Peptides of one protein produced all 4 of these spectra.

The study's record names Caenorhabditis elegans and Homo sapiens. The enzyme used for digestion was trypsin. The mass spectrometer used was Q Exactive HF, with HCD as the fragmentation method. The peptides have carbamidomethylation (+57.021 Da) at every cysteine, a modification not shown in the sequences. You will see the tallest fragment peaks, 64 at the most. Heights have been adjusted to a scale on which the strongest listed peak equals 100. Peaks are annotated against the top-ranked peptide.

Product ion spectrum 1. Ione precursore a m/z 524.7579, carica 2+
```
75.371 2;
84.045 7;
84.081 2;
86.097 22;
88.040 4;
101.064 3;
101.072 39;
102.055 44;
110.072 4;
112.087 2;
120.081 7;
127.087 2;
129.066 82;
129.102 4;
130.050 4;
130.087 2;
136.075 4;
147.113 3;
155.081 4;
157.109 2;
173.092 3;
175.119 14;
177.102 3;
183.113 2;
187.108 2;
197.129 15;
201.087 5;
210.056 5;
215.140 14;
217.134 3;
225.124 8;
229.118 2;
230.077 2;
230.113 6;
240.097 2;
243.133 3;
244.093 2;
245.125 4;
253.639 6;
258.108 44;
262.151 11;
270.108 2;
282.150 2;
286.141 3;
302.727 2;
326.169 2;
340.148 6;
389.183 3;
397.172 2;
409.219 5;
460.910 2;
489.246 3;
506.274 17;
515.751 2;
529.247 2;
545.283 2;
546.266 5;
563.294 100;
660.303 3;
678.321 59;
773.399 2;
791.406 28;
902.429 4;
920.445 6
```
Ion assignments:
84.045,imm. E-H2O
86.097,imm. L/I
88.040,imm. D
101.072,a2
102.055,imm. E
112.087,imm. R-NH3
120.081,imm. F
127.087,int GP-CO
129.066,b2
155.081,int GP
157.109,y1-H2O
173.092,int AE-CO
175.119,y1
201.087,int AE
215.140,int EL-CO
225.124,int EL-H2O
229.118,int LD
230.113,a3
240.097,b3-H2O
243.133,int EL
245.125,y2-NH3
258.108,b3
262.151,y2
270.108,int DGP
282.150,y5^2
286.141,int LDG
389.183,int GPFS
409.219,y3
489.246,y4-NH3
506.274,y4
515.751,parent-H2O^2
545.283,y5-H2O
546.266,y5-NH3
563.294,y5
678.321,y6
773.399,y7-H2O
791.406,y7
920.445,y8
ID: GAELDGPFSR
Confidence: 0.99

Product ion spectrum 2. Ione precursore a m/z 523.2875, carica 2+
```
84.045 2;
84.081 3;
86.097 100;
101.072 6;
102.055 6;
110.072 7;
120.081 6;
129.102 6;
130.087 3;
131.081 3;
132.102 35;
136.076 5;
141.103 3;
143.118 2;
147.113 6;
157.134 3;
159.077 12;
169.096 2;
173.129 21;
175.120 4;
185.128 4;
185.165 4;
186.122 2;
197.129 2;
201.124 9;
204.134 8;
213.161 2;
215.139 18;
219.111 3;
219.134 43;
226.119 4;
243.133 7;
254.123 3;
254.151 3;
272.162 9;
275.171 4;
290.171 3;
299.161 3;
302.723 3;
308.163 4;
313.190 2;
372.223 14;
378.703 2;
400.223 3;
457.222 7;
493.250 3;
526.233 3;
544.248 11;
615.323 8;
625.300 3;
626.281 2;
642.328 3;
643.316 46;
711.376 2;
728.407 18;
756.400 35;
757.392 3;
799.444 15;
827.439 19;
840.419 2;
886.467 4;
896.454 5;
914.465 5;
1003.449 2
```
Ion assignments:
86.097,imm. L/I
131.081,int AS-CO
132.102,y1
157.134,int LA-CO
159.077,int AS
185.128,int LA
185.165,int VL-CO
201.124,y2-H2O
213.161,int VL
219.134,y2
254.123,b2-NH3
272.162,y3-H2O
290.171,y3
378.703,b7^2
526.233,b5-H2O
544.248,b5
615.323,a6
625.300,b6-H2O
643.316,b6
728.407,a7
756.400,b7
799.444,a8
827.439,b8
896.454,b9-H2O
914.465,b9
ID: NRADSVLASI
Confidence: 0.99

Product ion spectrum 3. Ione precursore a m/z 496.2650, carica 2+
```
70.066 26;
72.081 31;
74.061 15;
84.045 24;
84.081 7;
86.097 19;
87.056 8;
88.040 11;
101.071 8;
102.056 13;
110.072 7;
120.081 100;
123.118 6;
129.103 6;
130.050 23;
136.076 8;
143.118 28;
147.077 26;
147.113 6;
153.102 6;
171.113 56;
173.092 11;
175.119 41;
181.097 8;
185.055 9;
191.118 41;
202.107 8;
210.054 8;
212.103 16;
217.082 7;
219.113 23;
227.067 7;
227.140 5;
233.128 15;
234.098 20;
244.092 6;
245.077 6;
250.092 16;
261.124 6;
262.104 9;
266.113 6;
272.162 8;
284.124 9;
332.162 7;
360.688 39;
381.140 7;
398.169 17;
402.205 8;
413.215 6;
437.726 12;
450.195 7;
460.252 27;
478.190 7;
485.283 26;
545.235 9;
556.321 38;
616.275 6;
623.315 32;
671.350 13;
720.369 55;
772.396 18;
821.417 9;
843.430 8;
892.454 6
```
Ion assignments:
70.066,imm. P
72.081,imm. V
74.061,imm. T
88.040,imm. D
136.076,imm. Y
143.118,a2
153.102,b2-H2O
171.113,b2
175.119,y1
272.162,b3
332.162,int PYA
360.688,y6^2
402.205,y7-H2O^2
437.726,y8-H2O^2
460.252,y4
623.315,y5
720.369,y6
821.417,y7
892.454,y8
ID: VATPYAVDR
Confidence: 0.99

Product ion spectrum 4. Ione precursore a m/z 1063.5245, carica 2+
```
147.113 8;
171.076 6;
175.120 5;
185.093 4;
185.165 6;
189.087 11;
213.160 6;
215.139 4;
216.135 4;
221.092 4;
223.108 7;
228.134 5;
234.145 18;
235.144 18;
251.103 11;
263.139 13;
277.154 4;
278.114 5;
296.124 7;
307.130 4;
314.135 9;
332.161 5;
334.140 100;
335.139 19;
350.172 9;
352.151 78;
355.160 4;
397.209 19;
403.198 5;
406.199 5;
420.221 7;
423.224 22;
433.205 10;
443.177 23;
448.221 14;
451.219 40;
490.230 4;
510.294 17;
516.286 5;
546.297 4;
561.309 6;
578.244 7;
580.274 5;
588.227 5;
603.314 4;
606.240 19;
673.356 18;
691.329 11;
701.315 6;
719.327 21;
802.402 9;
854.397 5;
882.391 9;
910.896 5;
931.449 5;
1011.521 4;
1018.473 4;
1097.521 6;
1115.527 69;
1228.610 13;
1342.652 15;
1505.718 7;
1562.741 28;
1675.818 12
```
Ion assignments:
147.113,y1
171.076,b2-H2O
185.093,int PS
185.165,int VI-CO
189.087,b2
213.160,int VI
216.135,y2-H2O
221.092,int GY
223.108,int SY-CO
228.134,int NL
234.145,y2
235.144,int YV-CO
251.103,int SY
263.139,int YV
277.154,int YL
278.114,int YN
296.124,int PSE-H2O
314.135,int PSE
332.161,int SYV-H2O
334.140,b3-H2O
350.172,int SYV
352.151,b3
397.209,y3
406.199,int EYL
423.224,a4
433.205,b4-H2O
443.177,int PSEE
448.221,int IGYN
451.219,b4
510.294,y4
546.297,b5-H2O
603.314,b6-H2O
606.240,int PSEEY
673.356,y5
719.327,int PSEEYL
802.402,y6
931.449,y7
1011.521,b9
1018.473,y8
1097.521,y9-H2O
1115.527,y9
1228.610,y10
1342.652,y11
1505.718,y12
1562.741,y13
1675.818,y14
ID: TSYVIGYNLPSEEYLYSK
Confidence: 0.99

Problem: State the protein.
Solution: Dolichyl-diphosphooligosaccharide--protein glycosyltransferase subunit 1 (ribo-1, Q9GZH4, Caenorhabditis elegans).

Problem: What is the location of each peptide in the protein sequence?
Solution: GAELDGPFSR (236-245), TSYVIGYNLPSEEYLYSK (311-328), VATPYAVDR (366-374), NRADSVLASI (577-586).

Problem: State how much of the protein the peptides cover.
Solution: 47/586 residues (8%).